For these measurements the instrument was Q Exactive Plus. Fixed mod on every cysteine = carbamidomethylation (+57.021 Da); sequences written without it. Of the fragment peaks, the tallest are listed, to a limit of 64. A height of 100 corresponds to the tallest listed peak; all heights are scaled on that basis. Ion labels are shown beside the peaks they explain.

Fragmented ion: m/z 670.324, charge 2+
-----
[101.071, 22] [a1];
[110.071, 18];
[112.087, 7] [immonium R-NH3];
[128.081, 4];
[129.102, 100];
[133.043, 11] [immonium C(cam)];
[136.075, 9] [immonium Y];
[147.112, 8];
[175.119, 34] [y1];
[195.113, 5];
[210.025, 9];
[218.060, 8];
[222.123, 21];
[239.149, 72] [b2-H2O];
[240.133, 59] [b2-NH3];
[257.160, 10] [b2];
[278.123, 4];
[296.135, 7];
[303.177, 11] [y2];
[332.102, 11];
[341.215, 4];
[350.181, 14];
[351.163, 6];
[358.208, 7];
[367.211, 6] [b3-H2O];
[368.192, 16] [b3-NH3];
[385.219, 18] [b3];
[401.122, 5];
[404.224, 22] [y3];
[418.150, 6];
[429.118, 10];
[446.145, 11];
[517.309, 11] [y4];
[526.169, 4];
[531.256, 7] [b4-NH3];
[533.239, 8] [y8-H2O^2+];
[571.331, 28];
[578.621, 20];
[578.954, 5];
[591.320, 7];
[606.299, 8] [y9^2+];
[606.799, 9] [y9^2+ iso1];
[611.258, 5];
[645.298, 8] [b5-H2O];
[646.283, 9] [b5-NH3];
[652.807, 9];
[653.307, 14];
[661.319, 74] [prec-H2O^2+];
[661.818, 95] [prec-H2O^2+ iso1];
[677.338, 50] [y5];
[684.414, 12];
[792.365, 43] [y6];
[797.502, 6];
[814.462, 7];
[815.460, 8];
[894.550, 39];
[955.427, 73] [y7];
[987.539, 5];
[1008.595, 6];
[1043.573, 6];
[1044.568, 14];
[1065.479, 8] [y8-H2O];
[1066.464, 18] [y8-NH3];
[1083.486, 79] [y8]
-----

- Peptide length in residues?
  Length: 10 residues.

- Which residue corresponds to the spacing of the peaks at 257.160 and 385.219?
  The gap is 128.059, which matches glutamine (Q), residue mass 128.059.

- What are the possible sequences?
  #1 QKQYDCLTQR (prob. 0.99)

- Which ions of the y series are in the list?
  y1, y2, y3, y4, y5, y6, y7, y8 and y9.

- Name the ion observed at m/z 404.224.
  The ion observed at m/z 404.224 is y3. It represents the last 3 residues (TQR), charge 1+.

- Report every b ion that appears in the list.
  b2 and b3.